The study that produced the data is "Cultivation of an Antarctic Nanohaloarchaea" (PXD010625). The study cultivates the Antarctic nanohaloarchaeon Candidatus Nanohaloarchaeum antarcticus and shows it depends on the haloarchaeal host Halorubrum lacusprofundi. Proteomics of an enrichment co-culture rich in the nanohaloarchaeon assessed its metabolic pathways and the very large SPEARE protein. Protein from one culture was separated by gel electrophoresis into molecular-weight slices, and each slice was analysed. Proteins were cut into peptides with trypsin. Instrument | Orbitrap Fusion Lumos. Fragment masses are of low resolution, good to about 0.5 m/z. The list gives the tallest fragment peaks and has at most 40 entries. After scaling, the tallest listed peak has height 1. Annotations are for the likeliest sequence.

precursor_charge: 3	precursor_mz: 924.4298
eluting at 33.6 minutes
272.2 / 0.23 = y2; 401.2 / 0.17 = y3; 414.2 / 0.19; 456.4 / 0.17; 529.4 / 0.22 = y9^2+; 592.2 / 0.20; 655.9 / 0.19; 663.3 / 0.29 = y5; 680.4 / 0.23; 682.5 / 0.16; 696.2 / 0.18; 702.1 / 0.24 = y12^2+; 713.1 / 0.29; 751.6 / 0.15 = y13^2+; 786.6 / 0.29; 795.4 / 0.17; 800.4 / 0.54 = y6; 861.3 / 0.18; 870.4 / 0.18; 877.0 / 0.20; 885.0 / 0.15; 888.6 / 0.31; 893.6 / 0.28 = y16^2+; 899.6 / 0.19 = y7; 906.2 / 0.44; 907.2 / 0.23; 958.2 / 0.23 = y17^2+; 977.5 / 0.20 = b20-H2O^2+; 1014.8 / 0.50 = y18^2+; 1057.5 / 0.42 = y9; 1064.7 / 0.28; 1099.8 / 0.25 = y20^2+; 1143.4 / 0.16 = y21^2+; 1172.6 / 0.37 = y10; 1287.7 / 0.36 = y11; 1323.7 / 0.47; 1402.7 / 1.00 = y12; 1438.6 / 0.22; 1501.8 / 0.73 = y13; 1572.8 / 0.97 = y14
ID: AATNESAVLENVAVDDDGTVHFDEPR
Estimated probability: 99%
Runners-up: n/a
PTMs: none; Formula: C116H179N33O46; Error: -0.2 ppm; Backbone bonds with an ion: 16 of 25